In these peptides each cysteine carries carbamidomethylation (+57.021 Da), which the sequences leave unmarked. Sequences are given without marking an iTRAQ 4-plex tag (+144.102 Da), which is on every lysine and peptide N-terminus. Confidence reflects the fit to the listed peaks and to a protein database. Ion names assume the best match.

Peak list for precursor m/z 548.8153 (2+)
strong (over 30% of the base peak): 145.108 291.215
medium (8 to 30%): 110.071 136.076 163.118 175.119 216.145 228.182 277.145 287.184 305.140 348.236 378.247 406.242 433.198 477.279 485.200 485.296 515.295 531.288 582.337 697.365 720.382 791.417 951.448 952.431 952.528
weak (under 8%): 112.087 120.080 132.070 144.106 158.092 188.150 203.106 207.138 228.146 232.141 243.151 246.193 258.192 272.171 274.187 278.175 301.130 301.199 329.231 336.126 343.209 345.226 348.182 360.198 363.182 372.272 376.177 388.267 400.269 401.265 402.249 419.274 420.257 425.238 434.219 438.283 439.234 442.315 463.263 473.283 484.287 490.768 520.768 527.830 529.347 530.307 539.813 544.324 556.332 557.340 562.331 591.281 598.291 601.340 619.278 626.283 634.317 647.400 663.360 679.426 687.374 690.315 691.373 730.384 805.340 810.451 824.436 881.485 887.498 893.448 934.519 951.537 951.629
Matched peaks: 291.215: y1, 419.274: y2, 582.337: y3, 697.365: y4, 810.451: y5, 881.485: y6, 216.145: b1, 287.184: b2, 400.269: b3, 515.295: b4, 274.187: y1-NH3, 401.265: y2-H2O, 402.249: y2-NH3, 188.150: a1, 372.272: a3, 539.813: parent-H2O(2+), 136.076: Y immonium, 145.108: intact tag
Sequence: AAIDYQK
Posterior probability: 0.99
Modifications: only the fixed ones
Theoretical neutral mass: 1095.6168 Da
Precursor mass error: -0.7 ppm
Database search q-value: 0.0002
Protein match: S-adenosylmethionine synthase isoform type-2 (Mat2a, Q3THS6)
Protein positions: 75-81
Measured neutral mass: 1095.616 Da
Order not shown by the fragments: none

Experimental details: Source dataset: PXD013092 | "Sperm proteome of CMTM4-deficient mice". Sample source (organism): Mus musculus. For digestion, trypsin was used. The data come from Q Exactive.